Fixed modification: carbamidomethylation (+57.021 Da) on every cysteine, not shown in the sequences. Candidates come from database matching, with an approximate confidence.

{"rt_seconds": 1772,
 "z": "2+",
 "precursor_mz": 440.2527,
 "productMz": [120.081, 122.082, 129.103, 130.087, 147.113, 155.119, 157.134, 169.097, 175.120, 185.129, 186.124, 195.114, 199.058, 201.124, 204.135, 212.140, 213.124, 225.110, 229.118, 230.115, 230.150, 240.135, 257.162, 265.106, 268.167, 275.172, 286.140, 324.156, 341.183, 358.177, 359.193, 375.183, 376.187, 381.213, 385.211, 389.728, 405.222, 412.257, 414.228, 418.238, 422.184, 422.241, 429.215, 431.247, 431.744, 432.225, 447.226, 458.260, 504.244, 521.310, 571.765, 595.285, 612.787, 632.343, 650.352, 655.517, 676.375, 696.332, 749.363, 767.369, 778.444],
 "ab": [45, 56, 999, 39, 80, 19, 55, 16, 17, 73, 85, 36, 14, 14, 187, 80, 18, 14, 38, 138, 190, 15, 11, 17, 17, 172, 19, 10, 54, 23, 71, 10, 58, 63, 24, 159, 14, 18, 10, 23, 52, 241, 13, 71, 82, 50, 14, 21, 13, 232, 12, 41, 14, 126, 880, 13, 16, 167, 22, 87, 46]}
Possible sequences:
1. TKEVFAGK, very strong
Calculated mass: 878.4862 Da; Precursor error: +5.3 ppm; Cleavages seen: 7 of 7; Observed mass: 878.491 Da
Fragment ions:
m/z 147.113: y1
m/z 204.135: y2
m/z 275.172: y3
m/z 422.241: y4
m/z 521.310: y5
m/z 650.352: y6
m/z 778.444: y7
m/z 389.728: y7²⁺
m/z 230.150: b2
m/z 359.193: b3
m/z 458.260: b4
m/z 129.103: y1-H2O
m/z 130.087: y1-NH3
m/z 186.124: y2-H2O
m/z 257.162: y3-H2O
m/z 632.343: y6-H2O
m/z 381.213: y7-NH3²⁺
m/z 212.140: b2-H2O
m/z 213.124: b2-NH3
m/z 341.183: b3-H2O
m/z 431.247: parent-H2O²⁺
m/z 201.124: internal EV-CO
m/z 229.118: internal EV
m/z 358.177: internal EVF-H2O
m/z 376.187: internal EVF
m/z 447.226: internal EVFA
m/z 120.081: F immonium

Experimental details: Sample: Homo sapiens. For these spectra the fragmentation method was HCD.